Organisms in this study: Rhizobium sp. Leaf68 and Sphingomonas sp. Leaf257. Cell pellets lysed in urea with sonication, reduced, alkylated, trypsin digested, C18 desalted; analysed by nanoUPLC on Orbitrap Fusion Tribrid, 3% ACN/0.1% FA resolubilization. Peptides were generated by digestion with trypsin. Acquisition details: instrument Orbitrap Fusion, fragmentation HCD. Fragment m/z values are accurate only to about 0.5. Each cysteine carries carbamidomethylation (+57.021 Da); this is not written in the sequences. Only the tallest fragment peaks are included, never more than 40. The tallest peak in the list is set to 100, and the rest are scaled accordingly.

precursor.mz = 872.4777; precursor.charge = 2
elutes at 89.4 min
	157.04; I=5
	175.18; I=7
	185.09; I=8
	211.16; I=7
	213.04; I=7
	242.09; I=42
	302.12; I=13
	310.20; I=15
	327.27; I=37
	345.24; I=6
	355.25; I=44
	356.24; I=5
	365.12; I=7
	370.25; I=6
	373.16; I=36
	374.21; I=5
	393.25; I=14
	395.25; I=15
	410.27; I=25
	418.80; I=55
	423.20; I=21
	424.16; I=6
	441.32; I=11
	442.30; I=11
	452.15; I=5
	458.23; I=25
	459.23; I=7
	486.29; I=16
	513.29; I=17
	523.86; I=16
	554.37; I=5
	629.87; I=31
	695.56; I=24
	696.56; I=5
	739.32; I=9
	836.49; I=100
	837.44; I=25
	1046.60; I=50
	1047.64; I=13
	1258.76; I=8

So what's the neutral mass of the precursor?
Neutral mass: 1742.941 Da; formula: (m/z − 1.00728) × 2.

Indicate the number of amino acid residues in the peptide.
Peptide length = 17 residues.

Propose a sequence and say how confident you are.
#1 ALGLMPDPLPPEAPVAR, very strong, 99%

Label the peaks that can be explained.
y1 = 175.18, b2 = 185.09, b3 = 242.09, y3-H2O or a4 = 327.27, y3 = 345.24, b4 = 355.25, b4 isotope = 356.24, y8 2+ = 418.80, y4 = 442.30, a5 = 458.23, b5 = 486.29, y5 = 513.29, y10 2+ = 523.86, y12 2+ = 629.87, y13 2+ = 695.56, y7 = 739.32, y8 = 836.49, y8 isotope = 837.44, y10 = 1046.60, y10 isotope = 1047.64, y12 = 1258.76

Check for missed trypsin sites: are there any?
No missed sites.

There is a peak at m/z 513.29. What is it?
m/z 513.29 = y5; the last 5 residues (APVAR), charge 1+.

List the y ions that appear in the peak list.
y1, y3, y4, y5, y7, y8, y10, y12 and y13.

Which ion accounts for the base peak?
m/z 836.49, ion y8, the last 8 residues (PPEAPVAR), charge 1+.